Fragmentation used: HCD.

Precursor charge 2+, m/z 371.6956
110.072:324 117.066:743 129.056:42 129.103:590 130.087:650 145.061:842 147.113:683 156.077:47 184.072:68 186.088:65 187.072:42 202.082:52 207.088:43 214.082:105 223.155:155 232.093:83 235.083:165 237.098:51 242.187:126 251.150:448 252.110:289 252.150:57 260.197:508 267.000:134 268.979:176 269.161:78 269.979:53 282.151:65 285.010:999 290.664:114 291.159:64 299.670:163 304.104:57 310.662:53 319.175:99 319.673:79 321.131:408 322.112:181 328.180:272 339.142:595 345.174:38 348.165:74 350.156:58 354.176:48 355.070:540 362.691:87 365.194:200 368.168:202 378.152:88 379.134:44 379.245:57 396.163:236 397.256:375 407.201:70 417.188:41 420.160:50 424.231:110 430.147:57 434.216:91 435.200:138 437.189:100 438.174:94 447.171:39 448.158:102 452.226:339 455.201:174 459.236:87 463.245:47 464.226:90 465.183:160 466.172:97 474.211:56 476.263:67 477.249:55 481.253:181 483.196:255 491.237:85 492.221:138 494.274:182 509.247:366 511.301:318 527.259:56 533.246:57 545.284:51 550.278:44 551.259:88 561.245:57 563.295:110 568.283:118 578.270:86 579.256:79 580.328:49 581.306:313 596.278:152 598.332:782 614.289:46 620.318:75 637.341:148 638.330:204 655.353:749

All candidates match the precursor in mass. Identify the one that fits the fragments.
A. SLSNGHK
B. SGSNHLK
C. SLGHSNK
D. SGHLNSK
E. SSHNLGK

Option B: SGSNHLK. In terms of matched b and y ions, the counts are 4 for A, 12 for B, 4 for C, 8 for D and 4 for E.

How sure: firm, 99%
Assignments: 110.072 immonium H | 117.066 a(2) | 129.103 y(1)-H2O | 130.087 y(1)-NH3 | 145.061 b(2) | 147.113 y(1) | 184.072 int(SN-H2O) | 202.082 int(SN) | 214.082 b(3)-H2O | 223.155 int(HL-CO) | 232.093 b(3) | 242.187 y(2)-H2O | 251.150 int(HL) | 252.110 int(NH) | 260.197 y(2) | 290.664 y(5)-H2O^2 | 291.159 y(5)-NH3^2 | 299.670 y(5)^2 | 319.175 y(6)-H2O^2 | 321.131 int(SNH-H2O) | 328.180 y(6)^2 | 339.142 int(SNH) | 362.691 precursor-H2O^2 | 365.194 int(NHL) | 379.245 y(3)-H2O | 396.163 int(GSNH) | 397.256 y(3) | 452.226 int(SNHL) | 455.201 a(5) | 465.183 b(5)-H2O | 466.172 b(5)-NH3 | 483.196 b(5) | 494.274 y(4)-NH3 | 511.301 y(4) | 568.283 a(6) | 578.270 b(6)-H2O | 579.256 b(6)-NH3 | 581.306 y(5)-NH3 | 596.278 b(6) | 598.332 y(5) | 637.341 y(6)-H2O | 638.330 y(6)-NH3 | 655.353 y(6)